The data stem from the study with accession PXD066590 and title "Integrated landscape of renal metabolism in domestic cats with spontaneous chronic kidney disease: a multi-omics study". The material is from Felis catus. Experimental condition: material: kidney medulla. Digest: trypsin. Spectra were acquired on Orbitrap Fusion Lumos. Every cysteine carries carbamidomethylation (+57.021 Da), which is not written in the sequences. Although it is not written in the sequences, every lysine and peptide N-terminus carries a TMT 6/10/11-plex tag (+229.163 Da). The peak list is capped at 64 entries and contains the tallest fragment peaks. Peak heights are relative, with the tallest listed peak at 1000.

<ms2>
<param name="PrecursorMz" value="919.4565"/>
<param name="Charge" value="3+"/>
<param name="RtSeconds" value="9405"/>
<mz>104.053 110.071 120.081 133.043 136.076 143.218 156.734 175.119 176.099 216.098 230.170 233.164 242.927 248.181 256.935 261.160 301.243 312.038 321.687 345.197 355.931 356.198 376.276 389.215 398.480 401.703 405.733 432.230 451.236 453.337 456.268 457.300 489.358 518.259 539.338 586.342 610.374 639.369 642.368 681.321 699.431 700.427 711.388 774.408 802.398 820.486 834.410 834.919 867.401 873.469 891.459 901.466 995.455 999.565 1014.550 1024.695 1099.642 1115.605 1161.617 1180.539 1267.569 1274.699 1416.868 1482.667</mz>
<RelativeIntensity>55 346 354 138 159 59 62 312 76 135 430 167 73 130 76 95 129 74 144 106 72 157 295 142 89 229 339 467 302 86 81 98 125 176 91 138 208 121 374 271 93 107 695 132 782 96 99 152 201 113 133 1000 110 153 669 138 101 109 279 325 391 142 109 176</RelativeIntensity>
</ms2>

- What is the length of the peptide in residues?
  Residues: 21.

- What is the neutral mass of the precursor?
  2755.348 Da, from (m/z − 1.00728) × 3.

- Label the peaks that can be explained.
  b6 = 901.466 | b5 = 802.398 | b7 = 1014.550 | b2 = 432.230 | tag ion = 230.170 | y10 = 1267.569 | b4 = 642.368 | Imm-F = 120.081 | y9 = 1180.539 | y1 = 175.119 | b8 = 1161.617 | y5 = 681.321 | y6 = 867.401 | y4 = 518.259 | y12 = 1482.667 | int(LF-28) = 233.164 | Imm-Y = 136.076 | y3 = 389.215 | b9 = 1274.699 | Imm-C(cam) = 133.043 | int(NT) = 216.098 | a5 = 774.408 | a6 = 873.469 | y7 = 995.455 | int(LF) = 261.160

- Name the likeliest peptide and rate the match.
  SDPLCVLFLNTSGQQWYEVDR
Match confidence: 99%

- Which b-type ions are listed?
  b2, b4, b5, b6, b7, b8 and b9.